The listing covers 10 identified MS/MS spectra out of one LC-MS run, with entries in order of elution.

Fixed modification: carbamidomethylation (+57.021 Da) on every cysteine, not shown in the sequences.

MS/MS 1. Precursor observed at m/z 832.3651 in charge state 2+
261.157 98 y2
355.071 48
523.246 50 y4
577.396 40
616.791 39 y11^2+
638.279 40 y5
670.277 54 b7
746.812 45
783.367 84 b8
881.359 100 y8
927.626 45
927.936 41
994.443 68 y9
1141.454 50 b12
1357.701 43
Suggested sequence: ATSGDTHLGGEDFDNK (0.90)

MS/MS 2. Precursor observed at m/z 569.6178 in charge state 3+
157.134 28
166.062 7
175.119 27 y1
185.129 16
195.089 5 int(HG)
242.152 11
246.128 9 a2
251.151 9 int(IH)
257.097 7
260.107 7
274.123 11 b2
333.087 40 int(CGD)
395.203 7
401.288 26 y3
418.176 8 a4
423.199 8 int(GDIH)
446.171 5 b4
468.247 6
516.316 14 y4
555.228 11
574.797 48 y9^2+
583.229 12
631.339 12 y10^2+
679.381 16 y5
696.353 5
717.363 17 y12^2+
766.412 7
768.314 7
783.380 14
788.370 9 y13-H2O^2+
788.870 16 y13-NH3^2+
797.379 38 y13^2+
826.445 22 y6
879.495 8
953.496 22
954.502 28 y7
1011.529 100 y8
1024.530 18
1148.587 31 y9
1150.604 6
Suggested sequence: ICGDIHGQFYDLLR (0.99)

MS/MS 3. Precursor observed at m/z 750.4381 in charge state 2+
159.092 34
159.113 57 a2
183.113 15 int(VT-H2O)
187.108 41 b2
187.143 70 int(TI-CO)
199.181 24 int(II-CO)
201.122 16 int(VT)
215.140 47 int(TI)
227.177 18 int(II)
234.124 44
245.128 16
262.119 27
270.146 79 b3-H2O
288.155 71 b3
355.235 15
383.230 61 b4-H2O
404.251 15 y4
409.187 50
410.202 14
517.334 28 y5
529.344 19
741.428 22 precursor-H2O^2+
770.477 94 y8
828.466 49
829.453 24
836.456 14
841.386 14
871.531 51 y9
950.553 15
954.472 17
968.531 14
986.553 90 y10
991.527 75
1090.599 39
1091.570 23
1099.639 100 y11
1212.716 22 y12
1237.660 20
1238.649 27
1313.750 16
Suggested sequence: SVTIIDTPGVLSGIK (0.99)

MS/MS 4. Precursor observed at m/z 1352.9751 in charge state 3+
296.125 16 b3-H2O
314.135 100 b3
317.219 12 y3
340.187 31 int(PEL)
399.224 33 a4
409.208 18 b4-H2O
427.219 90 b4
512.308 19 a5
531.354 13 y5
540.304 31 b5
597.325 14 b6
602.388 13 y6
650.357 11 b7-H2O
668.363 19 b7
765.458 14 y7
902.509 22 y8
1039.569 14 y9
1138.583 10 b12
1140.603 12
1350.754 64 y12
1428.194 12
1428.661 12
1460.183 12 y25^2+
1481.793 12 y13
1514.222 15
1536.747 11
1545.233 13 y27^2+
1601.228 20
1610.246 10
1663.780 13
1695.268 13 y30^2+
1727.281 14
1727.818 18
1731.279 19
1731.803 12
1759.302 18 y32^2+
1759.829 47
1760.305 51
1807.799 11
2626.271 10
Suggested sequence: SPELIGAGDQGIM(+15.99)FGYATDETENYMPLTHHYATLLGK (0.85); alternatively SPELIGAGDQGIMFGYATDETENYM(+15.99)PLTHHYATLLGK (0.05)
The peaks do not settle the modification site.

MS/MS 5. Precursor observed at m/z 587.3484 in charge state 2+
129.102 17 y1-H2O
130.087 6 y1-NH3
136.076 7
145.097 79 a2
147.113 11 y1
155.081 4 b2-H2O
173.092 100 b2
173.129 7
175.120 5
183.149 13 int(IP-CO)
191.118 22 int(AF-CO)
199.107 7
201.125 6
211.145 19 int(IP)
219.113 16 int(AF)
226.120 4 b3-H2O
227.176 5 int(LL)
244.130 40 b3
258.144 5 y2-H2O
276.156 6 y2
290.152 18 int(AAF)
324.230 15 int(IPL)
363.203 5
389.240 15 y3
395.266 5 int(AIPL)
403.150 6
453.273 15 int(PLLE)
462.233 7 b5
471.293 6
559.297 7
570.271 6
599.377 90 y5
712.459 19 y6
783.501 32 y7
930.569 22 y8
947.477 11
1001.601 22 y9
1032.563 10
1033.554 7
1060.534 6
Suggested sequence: TAAFAIPLLEK (0.99)

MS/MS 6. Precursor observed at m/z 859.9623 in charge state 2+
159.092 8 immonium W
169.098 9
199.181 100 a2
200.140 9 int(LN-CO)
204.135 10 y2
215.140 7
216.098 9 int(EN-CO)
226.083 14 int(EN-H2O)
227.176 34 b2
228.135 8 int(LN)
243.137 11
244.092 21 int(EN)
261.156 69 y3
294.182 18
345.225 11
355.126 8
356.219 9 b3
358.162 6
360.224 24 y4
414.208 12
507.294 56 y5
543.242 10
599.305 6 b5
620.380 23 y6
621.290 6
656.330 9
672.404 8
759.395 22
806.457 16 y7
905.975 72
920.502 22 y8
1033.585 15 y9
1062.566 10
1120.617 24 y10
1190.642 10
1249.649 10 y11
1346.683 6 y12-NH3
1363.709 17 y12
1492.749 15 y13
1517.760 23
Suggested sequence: LIENESLNWIFVGGK (0.99)
Another precursor seems to contribute: IEDANLIPPVPDDKFQDLVDAVR, charge 3, m/z 860.45; its peaks: 243.137 is b2; 345.225 is y3; 358.162 is b3; 543.242 is b5; 656.330 is b6; 672.404 is y6; 1062.566 is y9; 1517.760 is y13

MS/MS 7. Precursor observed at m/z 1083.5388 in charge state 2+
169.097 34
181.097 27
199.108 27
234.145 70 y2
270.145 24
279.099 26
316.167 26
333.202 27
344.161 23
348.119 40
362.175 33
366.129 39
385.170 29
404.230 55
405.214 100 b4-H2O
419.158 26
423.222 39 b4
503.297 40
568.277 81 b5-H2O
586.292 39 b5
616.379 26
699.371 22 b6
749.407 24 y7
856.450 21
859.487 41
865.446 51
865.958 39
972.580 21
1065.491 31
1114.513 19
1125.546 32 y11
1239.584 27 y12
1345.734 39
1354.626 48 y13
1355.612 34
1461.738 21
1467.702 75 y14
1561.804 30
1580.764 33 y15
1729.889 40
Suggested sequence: (-17.03)-QIPTYILDNGGFDSSEIVSK (0.90)

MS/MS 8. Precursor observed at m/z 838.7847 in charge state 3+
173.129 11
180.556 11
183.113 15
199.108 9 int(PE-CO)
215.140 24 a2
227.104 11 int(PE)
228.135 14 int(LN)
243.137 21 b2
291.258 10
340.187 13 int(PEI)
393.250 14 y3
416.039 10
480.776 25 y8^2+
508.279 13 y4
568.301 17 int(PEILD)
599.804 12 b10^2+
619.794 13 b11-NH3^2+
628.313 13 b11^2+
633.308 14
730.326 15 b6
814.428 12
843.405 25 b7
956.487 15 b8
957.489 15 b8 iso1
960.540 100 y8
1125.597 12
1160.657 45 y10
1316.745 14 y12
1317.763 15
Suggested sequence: LEEKDDILNQGVTVPEILDFVK (0.90)

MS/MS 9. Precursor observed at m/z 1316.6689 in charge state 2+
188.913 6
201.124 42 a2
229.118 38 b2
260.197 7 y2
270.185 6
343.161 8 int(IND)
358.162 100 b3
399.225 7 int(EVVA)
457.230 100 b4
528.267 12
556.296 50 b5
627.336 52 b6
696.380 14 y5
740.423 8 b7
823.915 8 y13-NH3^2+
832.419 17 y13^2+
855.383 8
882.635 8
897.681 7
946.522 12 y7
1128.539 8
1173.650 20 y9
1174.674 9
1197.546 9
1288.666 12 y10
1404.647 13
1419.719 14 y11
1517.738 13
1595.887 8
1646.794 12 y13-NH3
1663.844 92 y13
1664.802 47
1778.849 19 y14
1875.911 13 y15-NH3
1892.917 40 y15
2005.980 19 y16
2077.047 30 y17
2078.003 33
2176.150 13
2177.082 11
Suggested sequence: DIEVVAINDPFMDLNHLCYLLK (0.99)

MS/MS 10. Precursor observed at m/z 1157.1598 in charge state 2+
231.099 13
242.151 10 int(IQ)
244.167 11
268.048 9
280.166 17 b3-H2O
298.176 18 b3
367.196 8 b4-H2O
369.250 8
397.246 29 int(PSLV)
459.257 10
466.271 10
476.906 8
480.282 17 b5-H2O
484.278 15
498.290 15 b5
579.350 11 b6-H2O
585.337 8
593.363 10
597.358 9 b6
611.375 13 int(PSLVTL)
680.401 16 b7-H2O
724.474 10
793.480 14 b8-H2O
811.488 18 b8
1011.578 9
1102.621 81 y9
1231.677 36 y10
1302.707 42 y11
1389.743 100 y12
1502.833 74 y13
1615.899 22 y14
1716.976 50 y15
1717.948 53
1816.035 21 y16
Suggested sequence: LSPSLVTLLSAEPEIQYIALR (0.90)

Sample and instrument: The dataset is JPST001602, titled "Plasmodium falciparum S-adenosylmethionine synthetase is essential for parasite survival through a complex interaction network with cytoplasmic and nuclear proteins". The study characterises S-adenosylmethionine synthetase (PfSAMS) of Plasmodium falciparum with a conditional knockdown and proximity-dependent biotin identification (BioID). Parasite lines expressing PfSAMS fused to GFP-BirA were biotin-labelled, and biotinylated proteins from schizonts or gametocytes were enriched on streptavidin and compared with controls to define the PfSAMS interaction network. Recorded for this sample: organism: Plasmodium falciparum; strain: NF54; extract: streptavidin pull-down of biotinylated proteins; method: nanoLC-MS/MS Orbitrap Exploris 480 DDA positive mode. Proteins were digested with trypsin. Fragmentation mode: HCD.